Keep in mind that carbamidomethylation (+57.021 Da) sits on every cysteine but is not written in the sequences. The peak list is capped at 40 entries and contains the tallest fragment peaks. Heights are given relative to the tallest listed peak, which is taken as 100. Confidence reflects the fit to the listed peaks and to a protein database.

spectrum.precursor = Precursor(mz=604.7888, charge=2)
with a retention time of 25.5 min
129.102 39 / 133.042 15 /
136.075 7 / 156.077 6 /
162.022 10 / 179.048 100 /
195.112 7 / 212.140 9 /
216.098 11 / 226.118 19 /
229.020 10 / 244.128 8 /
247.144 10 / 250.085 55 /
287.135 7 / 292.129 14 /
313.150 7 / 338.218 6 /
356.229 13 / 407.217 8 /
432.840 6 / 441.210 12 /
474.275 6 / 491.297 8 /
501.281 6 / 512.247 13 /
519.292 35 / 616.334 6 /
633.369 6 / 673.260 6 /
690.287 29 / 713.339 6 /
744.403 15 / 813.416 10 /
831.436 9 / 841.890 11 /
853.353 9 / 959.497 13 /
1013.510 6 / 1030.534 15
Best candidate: KVQYPQSQAC (confidence 0.99)
Calculated monoisotopic mass: 1207.5656 Da | Precursor mass error: -2.1 ppm | Matched intensity: 76% | Protein: Cytoplasmic dynein 1 heavy chain 1 (DYNC1H1, Q14204) | Taxon: Homo sapiens | Order taken from the database: K1-Q3, P5-Q6
Peak labels:
| m/z | ion |
|---|---|
| 133.04 | imm C(cam) |
| 136.08 | imm Y |
| 179.05 | y1 |
| 216.10 | internal-QS |
| 226.12 | internal-PQ |
| 250.09 | y2 |
| 287.14 | internal-SQA |
| 292.13 | internal-QY |
| 313.15 | internal-PQS |
| 338.22 | b3-H2O |
| 356.23 | b3 |
| 407.22 | b7-H2O++ |
| 441.21 | internal-PQSQ |
| 491.30 | a4 |
| 501.28 | b4-H2O |
| 512.25 | internal-PQSQA |
| 519.29 | b4 |
| 673.26 | y6-NH3 |
| 690.29 | y6 |
| 744.40 | b6 |
| 813.42 | b7-H2O |
| 831.44 | b7 |
| 853.35 | y7 |
| 959.50 | b8 |
| 1013.51 | b9-NH3 |
| 1030.53 | b9 |

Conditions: Organism of origin: Homo sapiens. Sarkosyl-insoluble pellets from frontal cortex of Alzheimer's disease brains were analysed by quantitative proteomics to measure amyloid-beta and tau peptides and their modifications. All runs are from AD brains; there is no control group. The sample: material: frontal cortex; clinical group: Alzheimer's disease. Digestion was done with Lys-N. How were the spectra acquired? On Orbitrap Eclipse, using HCD.